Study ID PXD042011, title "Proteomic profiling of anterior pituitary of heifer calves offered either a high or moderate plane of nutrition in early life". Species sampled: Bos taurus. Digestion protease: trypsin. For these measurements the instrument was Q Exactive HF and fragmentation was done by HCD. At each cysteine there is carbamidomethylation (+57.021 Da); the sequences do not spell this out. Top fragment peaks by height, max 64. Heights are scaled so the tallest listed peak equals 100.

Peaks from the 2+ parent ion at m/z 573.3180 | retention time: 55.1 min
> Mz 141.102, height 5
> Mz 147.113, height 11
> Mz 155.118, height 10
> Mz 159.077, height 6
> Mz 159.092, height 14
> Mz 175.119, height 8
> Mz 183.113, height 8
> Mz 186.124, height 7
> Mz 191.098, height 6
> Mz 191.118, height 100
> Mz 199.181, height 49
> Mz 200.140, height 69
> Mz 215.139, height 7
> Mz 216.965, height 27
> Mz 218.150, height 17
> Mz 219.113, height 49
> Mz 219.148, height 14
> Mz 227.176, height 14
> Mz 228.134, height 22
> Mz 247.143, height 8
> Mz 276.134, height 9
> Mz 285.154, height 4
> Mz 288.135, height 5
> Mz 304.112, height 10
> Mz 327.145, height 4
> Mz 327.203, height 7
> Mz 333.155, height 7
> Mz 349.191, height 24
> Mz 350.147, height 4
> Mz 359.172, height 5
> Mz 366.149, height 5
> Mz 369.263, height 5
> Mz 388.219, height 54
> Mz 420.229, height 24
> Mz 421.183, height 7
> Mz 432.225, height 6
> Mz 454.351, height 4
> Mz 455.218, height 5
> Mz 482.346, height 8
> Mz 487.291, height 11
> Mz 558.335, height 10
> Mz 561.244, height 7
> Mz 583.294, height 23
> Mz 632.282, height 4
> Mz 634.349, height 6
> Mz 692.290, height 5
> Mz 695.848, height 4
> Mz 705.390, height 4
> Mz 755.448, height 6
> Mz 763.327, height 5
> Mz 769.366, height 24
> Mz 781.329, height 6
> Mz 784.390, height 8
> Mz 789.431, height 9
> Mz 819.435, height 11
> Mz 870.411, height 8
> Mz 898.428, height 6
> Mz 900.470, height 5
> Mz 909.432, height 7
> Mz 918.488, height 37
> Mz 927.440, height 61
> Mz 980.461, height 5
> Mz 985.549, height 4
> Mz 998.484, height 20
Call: NIVNAFVPSGK (confident, 99%)
Modified residues: none; Formula: C52H84N14O15; Precursor mass error: -2.3 ppm; Cleavages seen: 7 of 10; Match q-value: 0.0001; From protein: Acid ceramidase (ASAH1, Q17QB3); Protein positions: 82-92; Order not fixed by the main ion series: N1-I2, P8-G10
Explained peaks: 147.113 [y1], 186.124 [y2-H2O], 200.140 [a2], 228.134 [b2], 285.154 [int. VNA], 327.203 [b3], 333.155 [int. NAF], 388.219 [y4], 432.225 [int. VNAF], 487.291 [y5], 634.349 [y6], 705.390 [y7], 819.435 [y8]